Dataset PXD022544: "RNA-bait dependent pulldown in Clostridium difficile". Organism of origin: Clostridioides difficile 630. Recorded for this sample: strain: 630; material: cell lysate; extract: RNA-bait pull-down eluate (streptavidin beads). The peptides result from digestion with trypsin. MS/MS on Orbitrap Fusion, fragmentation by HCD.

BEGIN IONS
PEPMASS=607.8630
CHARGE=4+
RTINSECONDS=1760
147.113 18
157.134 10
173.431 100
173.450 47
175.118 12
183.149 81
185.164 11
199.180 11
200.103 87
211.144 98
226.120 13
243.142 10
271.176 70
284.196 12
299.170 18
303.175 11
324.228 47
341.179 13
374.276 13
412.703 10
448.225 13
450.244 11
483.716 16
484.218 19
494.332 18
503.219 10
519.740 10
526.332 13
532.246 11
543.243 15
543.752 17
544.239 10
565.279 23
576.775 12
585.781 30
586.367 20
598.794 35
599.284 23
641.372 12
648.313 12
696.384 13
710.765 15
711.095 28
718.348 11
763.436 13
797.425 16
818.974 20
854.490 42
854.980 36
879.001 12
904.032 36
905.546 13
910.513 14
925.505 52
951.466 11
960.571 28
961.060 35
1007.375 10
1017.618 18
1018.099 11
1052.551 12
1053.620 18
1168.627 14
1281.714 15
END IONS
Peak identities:
147.113: y(1)
374.276: y(3)
586.367: y(5)
925.505: y(9)
1053.620: y(10)
1168.627: y(11)
1281.714: y(12)
641.372: y(12)²⁺
818.974: y(15)²⁺
854.490: y(16)²⁺
904.032: y(17)²⁺
960.571: y(18)²⁺
710.765: y(20)³⁺
200.103: b(3)
299.170: b(4)
271.176: a(4)
226.120: internal-PGA
284.196: internal-IVA
324.228: internal-PLI
341.179: internal-DKP
494.332: internal-PLIVA
711.095: y(20)³⁺ iso1
Ranking: {"AAGVPLIVAINKIDKPGANPDKVK": "99%"}
Modified residues: none; Chemical formula: C110H190N30O31; Monoisotopic mass: 2427.4213 Da; Share of listed intensity explained: 40%; Source protein: Translation initiation factor IF-2 (infB, Q18BH4); Residues: 245-268; Taxon: Clostridioides difficile; Observed mass: 2427.423 Da; Order not fixed by the main ion series: A1-G3, P5-L6, I10-K12, P16-N19, P20-D21, K22-V23